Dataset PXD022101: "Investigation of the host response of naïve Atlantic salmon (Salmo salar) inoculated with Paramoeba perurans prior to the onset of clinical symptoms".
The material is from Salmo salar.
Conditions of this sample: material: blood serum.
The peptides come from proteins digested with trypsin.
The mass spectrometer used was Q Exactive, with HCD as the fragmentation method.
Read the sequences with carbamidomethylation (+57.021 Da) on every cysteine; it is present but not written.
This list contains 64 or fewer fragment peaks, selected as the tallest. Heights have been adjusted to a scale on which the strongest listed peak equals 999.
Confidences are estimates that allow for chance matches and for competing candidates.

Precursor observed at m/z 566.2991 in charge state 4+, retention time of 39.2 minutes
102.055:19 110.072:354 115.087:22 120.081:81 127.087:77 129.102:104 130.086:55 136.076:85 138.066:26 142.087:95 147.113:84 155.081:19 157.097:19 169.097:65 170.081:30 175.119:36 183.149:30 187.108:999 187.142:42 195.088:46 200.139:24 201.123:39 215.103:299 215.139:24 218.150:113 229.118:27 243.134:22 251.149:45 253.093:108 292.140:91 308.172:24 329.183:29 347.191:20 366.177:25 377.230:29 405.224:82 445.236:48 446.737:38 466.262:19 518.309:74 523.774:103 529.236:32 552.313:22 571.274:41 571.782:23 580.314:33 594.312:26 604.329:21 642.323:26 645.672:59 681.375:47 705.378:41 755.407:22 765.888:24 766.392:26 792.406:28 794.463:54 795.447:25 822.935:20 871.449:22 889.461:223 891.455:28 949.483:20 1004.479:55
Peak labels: 147.113 -> y1; 218.150 -> y2; 347.191 -> y3; 604.329 -> y6; 705.378 -> y7; 792.406 -> y8; 889.461 -> y9; 445.236 -> y9^2; 1004.479 -> y10; 571.274 -> y11^2; 765.888 -> y14^2; 594.312 -> y16^3; 645.672 -> y18^3; 215.103 -> b2; 129.102 -> y1-H2O; 130.086 -> y1-NH3; 200.139 -> y2-H2O; 201.123 -> y2-NH3; 329.183 -> y3-H2O; 871.449 -> y9-H2O; 552.313 -> b10-H2O^2; 949.483 -> b18-H2O^2; 187.108 -> a2; 127.087 -> internal PG-CO; 155.081 -> internal PG; 195.088 -> internal GH; 215.139 -> internal LE-CO; 243.134 -> internal LE; 251.149 -> internal HL; 253.093 -> internal HD; 292.140 -> internal PGH; 308.172 -> internal GHL; 366.177 -> internal LHD; 405.224 -> internal LPGH; 518.309 -> internal PGHLI; 681.375 -> internal PGHLIY; 102.055 -> immonium E; 110.072 -> immonium H; 136.076 -> immonium Y; 766.392 -> y14^2 M+1
Proposed sequence: DVLPGHLIYLHDPSTGSLEAK
ID confidence: 99%
Other candidates: none close
Calculated mass: 2261.1692 Da
Share of listed intensity explained: 79%
Backbone bonds with an ion: 13 of 20
Source protein: Uncharacterized protein (LOC106570873, A0ABM3CXL7)
Organism: Salmo salar
Precursor neutral mass: 2261.167 Da
Order not shown by the fragments: D1-V2, P4-G5, H6-L7, I8-L10, G16-L18